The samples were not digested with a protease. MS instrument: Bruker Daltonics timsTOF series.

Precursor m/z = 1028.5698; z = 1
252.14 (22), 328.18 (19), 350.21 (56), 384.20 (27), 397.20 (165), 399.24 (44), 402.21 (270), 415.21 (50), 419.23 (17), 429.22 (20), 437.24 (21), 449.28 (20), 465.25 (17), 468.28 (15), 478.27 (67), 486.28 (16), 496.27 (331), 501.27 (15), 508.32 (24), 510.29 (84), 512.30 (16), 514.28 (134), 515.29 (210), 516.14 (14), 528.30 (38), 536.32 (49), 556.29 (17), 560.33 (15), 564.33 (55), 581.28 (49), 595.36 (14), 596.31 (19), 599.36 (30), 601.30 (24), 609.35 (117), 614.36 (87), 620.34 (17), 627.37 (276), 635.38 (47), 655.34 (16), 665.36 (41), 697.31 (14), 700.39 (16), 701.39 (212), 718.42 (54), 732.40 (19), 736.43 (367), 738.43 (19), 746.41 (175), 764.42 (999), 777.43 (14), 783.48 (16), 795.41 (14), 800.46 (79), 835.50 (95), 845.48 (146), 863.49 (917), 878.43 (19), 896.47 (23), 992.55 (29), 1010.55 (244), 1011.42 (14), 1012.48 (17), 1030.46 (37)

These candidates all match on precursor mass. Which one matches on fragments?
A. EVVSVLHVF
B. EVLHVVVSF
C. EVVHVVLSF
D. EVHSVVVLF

A, sequence EVVSVLHVF.

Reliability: 99%
Marked peaks:
328.18 → b(3)
350.21 → internal VLH
384.20 → y(3)-H2O
397.20 → b(4)-H2O
402.21 → y(3)
415.21 → b(4)
437.24 → internal SVLH
496.27 → b(5)-H2O
514.28 → b(5)
515.29 → y(4)
599.36 → a(6)
609.35 → b(6)-H2O
614.36 → y(5)
627.37 → b(6)
701.39 → y(6)
736.43 → a(7)
746.41 → b(7)-H2O
764.42 → b(7)
800.46 → y(7)
835.50 → a(8)
845.48 → b(8)-H2O
863.49 → b(8)
1010.55 → precursor-H2O